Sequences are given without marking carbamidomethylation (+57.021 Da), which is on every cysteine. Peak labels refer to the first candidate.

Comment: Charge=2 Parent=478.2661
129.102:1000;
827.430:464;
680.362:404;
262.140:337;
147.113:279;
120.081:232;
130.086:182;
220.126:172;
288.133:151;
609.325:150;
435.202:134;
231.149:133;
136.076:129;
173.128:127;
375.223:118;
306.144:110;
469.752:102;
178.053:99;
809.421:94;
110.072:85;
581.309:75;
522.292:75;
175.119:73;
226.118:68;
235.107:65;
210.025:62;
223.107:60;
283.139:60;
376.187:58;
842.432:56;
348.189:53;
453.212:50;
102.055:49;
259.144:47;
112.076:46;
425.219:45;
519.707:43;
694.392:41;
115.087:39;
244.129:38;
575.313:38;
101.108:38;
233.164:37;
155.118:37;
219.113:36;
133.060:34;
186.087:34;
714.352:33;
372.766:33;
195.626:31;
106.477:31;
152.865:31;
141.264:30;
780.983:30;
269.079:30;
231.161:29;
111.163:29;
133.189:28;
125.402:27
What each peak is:
m/z 147.113: y1
m/z 262.140: y2
m/z 375.223: y3
m/z 522.292: y4
m/z 609.325: y5
m/z 680.362: y6
m/z 827.430: y7
m/z 581.309: b5
m/z 694.392: b6
m/z 809.421: b7
m/z 129.102: y1-18
m/z 130.086: y1-17
m/z 244.129: y2-18
m/z 259.144: b2-17
m/z 101.108: a1
m/z 469.752: p-17^2
m/z 219.113: int. FA
m/z 235.107: int. SF
m/z 288.133: int. FAS-18
m/z 306.144: int. FAS
m/z 348.189: int. SFI
m/z 376.187: int. FID
m/z 453.212: int. FASF
m/z 120.081: Imm-F
Candidate peptides:
- KFASFIDK | 99%
Mods: none
Elemental formula: C46H70N10O12
Calculated monoisotopic mass: 954.5175 Da
Matched intensity: 67%
Cleavages seen: 7 of 7
Observed mass: 954.518 Da
Termini: one end was not made by the enzyme

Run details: Sample: Homo sapiens. Experimental condition: material: skin epidermis. The peptides result from digestion with trypsin. The instrument in this experiment was Q Exactive; ions were fragmented by HCD.